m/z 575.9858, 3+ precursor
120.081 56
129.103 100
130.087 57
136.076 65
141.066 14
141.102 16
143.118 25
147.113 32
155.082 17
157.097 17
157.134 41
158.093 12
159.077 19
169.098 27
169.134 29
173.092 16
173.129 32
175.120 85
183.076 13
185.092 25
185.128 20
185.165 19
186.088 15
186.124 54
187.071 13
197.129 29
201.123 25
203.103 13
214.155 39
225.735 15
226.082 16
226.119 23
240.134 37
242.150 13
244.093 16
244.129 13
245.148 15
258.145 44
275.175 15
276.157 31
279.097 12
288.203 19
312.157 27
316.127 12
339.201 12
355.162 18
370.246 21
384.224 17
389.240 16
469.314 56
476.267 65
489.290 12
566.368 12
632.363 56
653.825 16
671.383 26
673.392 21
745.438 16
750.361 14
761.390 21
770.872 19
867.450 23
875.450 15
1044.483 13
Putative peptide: [+57.0215]-LAKVPVDANEGVSIEK
Confidence: moderate, 65%
Not ruled out: LAK[+57.0215]VPVDANEGVSIEK (very low, 5%)
Too few site-determining ions to place the modification firmly.
Peak identities (first sequence): 129.103 -> y1-H2O+ | 130.087 -> y1-NH3+ | 143.118 -> a1+ | 147.113 -> y1+ | 214.155 -> a2+ | 226.119 -> internal GVS-H2O | 242.150 -> b2+ | 244.129 -> internal GVS | 258.145 -> y2-H2O+ | 275.175 -> b5-NH3++ | 276.157 -> y2+ | 312.157 -> internal PVD | 370.246 -> b3+ | 389.240 -> y3+ | 469.314 -> b4+ | 476.267 -> y4+ | 566.368 -> b5+ | 632.363 -> y6+ | 875.450 -> y8+ | 1044.483 -> y10-NH3+

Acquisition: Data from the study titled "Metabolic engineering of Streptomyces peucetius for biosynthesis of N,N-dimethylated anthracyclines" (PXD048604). Organism of origin: Streptomyces peucetius subsp. caesius. Cleaved with trypsin. The mass spectrometer used was Q Exactive HF, with HCD as the fragmentation method.